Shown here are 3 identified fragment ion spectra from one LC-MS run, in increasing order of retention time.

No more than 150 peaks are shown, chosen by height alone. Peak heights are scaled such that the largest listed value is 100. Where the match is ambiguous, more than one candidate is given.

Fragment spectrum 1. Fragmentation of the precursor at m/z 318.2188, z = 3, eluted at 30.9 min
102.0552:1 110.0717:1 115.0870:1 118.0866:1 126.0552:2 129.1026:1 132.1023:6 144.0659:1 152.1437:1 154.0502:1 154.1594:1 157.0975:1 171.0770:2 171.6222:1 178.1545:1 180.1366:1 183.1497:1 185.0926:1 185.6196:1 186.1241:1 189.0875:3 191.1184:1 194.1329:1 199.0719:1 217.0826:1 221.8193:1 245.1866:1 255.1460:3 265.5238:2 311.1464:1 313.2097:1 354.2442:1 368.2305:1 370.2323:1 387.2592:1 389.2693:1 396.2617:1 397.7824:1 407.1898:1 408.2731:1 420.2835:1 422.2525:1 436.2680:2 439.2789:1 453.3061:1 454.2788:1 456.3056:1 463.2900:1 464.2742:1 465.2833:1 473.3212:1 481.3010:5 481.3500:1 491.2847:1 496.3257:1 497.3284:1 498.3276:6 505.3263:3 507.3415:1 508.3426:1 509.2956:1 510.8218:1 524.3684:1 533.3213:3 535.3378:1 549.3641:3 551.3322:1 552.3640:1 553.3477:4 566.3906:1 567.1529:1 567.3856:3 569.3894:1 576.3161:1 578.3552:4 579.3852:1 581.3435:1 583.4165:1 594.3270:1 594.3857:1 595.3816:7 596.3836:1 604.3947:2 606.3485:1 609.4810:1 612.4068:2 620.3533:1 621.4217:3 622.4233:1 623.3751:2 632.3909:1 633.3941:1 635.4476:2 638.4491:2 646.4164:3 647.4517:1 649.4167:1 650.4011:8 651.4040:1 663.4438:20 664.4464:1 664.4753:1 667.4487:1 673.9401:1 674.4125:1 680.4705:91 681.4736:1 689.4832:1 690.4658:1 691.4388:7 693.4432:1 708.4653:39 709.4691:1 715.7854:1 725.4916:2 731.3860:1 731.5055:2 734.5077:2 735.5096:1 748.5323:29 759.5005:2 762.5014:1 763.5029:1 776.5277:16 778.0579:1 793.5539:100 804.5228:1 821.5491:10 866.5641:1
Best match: RRGKPLIL
Confidence: near certain
Modifications: none; Mass error: +0.4 ppm; Explained intensity: 65%; Protein match: MAX gene-associated protein (MGA, Q8IWI9); Observed mass: 951.635 Da
Marked peaks:
m/z 132.1023: y(1)+
m/z 185.6196: b(3)++
m/z 245.1866: y(2)+
m/z 313.2097: b(2)+
m/z 370.2323: b(3)+
m/z 396.2617: internal GKPL
m/z 439.2789: internal RGKP
m/z 481.3010: b(4)-NH3+
m/z 498.3276: b(4)+
m/z 566.3906: y(5)-NH3+
m/z 567.3856: a(5)+
m/z 578.3552: b(5)-NH3+
m/z 583.4165: y(5)+
m/z 595.3816: b(5)+
m/z 596.3836: b(5)+ iso1
m/z 680.4705: a(6)+
m/z 681.4736: a(6)+ iso1
m/z 691.4388: b(6)-NH3+
m/z 708.4653: b(6)+
m/z 709.4691: b(6)+ iso1
m/z 793.5539: a(7)+
m/z 804.5228: b(7)-NH3+
m/z 821.5491: b(7)+

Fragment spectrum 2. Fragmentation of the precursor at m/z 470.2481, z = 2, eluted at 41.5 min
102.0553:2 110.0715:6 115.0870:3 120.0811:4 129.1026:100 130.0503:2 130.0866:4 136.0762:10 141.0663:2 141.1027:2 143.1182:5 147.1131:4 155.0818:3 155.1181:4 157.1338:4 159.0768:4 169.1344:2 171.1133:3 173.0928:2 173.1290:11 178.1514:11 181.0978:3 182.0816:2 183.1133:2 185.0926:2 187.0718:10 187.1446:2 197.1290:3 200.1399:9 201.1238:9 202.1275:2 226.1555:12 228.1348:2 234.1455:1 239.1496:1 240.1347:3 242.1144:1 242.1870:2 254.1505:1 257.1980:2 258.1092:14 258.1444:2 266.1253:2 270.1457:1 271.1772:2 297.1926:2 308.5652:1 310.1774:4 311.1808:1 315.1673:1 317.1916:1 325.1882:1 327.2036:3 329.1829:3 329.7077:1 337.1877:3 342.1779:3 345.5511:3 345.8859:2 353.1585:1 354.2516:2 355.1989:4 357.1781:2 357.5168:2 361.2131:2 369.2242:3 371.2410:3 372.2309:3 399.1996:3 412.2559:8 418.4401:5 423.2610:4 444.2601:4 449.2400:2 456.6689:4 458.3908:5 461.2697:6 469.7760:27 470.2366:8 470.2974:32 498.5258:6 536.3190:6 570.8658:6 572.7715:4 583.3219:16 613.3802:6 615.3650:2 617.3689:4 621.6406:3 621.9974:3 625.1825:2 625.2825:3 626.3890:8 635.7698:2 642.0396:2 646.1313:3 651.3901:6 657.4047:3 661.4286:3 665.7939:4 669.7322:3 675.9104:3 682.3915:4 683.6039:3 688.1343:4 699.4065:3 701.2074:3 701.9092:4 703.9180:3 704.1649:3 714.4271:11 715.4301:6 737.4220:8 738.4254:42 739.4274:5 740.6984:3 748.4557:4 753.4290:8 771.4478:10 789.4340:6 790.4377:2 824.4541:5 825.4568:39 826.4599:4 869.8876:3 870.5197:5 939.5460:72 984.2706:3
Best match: GEAVLAGHSV
Confidence: very likely
Modifications: none; Mass error: -0.5 ppm; Explained intensity: 9%; Protein match: Phospholipid-transporting ATPase ABCA7 (ABCA7, Q8IZY2); Observed mass: 938.482 Da
Marked peaks:
m/z 102.0553: Imm-E
m/z 110.0715: Imm-H
m/z 159.0768: a(2)+
m/z 187.0718: b(2)+
m/z 258.1092: b(3)+
m/z 329.1829: a(4)+
m/z 342.1779: y(3)+
m/z 357.1781: b(4)+
m/z 399.1996: y(4)+
m/z 583.3219: y(6)+
m/z 682.3915: y(7)+
m/z 753.4290: y(8)+

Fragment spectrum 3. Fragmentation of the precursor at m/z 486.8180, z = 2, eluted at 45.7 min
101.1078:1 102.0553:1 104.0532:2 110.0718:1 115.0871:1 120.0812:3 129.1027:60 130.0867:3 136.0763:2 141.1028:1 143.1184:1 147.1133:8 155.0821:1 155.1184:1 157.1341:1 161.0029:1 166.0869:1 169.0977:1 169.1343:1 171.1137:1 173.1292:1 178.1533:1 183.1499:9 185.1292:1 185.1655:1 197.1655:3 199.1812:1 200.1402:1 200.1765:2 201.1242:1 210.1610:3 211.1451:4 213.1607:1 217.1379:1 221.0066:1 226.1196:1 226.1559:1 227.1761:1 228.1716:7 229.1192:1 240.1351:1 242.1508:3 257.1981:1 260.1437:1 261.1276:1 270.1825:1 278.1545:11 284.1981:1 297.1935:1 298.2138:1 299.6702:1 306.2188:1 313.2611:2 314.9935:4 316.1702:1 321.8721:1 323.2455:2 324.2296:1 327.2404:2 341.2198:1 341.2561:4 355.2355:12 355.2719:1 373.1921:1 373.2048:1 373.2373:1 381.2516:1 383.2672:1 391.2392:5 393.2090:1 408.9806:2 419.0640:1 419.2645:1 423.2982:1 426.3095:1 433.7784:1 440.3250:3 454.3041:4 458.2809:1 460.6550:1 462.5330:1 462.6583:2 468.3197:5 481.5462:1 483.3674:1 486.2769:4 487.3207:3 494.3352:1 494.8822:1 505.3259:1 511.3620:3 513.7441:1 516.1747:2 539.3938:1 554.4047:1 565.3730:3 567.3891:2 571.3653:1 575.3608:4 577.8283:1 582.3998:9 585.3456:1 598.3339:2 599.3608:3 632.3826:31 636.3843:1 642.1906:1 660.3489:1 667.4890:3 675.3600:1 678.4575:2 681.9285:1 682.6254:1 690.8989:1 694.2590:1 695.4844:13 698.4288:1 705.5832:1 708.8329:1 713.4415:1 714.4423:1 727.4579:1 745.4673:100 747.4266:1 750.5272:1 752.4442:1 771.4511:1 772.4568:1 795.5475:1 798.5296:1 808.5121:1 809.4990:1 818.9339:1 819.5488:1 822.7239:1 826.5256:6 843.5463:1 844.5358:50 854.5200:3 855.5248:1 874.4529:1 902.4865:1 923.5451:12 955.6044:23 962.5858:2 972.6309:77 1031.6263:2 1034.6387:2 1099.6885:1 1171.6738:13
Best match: KVIGIAIMK
Confidence: near certain
Modifications: none; Mass error: +1.3 ppm; Explained intensity: 74%; Protein match: U6 snRNA (guanine-N(2))-methyltransferase THUMPD2 (THUMPD2, Q9BTF0); Observed mass: 971.621 Da
Marked peaks:
m/z 101.1078: a(1)+
m/z 104.0532: Imm-M
m/z 129.1027: y(1)-H2O+
m/z 130.0867: y(1)-NH3+
m/z 143.1184: internal IG-CO
m/z 147.1133: y(1)+
m/z 157.1341: internal IA-CO
m/z 171.1137: internal IG
m/z 185.1292: internal IA
m/z 185.1655: internal VI-CO
m/z 200.1765: a(2)+
m/z 210.1610: b(2)-H2O+
m/z 211.1451: b(2)-NH3+
m/z 213.1607: internal VI
m/z 228.1716: b(2)+
m/z 242.1508: internal GIA
m/z 260.1437: y(2)-H2O+
m/z 261.1276: y(2)-NH3+
m/z 270.1825: internal VIG
m/z 278.1545: y(2)+
m/z 284.1981: internal IGI
m/z 298.2138: internal IAI
m/z 313.2611: a(3)+
m/z 316.1702: internal AIM
m/z 323.2455: b(3)-H2O+
m/z 324.2296: b(3)-NH3+
m/z 341.2561: b(3)+
m/z 355.2355: internal IGIA
m/z 373.2373: y(7)++
m/z 381.2516: b(4)-NH3+
m/z 383.2672: internal VIGI
m/z 391.2392: y(3)+
m/z 483.3674: a(5)+
m/z 494.3352: b(5)-NH3+
m/z 511.3620: b(5)+
m/z 554.4047: a(6)+
m/z 565.3730: b(6)-NH3+
m/z 575.3608: y(5)+
m/z 582.3998: b(6)+
m/z 632.3826: y(6)+
m/z 667.4890: a(7)+
m/z 678.4575: b(7)-NH3+
m/z 695.4844: b(7)+
m/z 745.4673: y(7)+
m/z 798.5296: a(8)+
m/z 808.5121: b(8)-H2O+
m/z 809.4990: b(8)-NH3+
m/z 826.5256: b(8)+
m/z 844.5358: y(8)+
m/z 972.6309: p+

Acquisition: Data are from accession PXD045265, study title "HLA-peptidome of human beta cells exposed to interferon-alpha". Material from Homo sapiens was analysed. Recorded for this sample: strain: ECN90 beta-cell line; material: pancreatic beta cells; treatment: interferon-alpha; fraction: even HPLC fractions pool. Take into account that no protease digestion was applied to these peptides. Mass spectrometer: Q Exactive HF.